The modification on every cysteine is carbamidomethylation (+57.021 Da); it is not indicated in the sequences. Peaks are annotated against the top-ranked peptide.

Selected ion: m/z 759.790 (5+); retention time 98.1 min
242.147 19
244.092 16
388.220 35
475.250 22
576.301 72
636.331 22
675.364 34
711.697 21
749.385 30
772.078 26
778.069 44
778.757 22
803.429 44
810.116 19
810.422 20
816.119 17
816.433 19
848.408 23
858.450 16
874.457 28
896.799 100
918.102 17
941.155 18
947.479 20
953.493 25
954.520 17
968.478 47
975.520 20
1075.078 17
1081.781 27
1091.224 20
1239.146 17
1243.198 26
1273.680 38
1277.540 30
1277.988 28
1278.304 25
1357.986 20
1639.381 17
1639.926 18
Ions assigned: 388.220 y4, 475.250 y5 +S, 576.301 y6 +T, 675.364 y7 +V, 803.429 y8 +Q, 874.457 y9 +A, 975.520 y10 +T, 953.493 b18++, 778.069 b22+++, 858.450 b24+++ +IQ, 896.799 b25+++ +D, 242.147 int. IQ, 244.092 int. QD
Match: RAPSVANVGSHCDLSLKIPEISIQDMTAQVTSPSGK via the M+1 peak [0.90]
Modified residues: only the fixed ones
Molecular formula: C160H269N47O55S2
Monoisotopic mass: 3792.9139 Da
Bonds covered: 11 of 35
From protein: Filamin-A (FLNA, P21333)
Residues: 2149-2184
Observed mass: 3793.914 Da (M+1 peak)

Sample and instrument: Sample: Homo sapiens. Peptides were produced with trypsin as the protease. Fragmentation: HCD.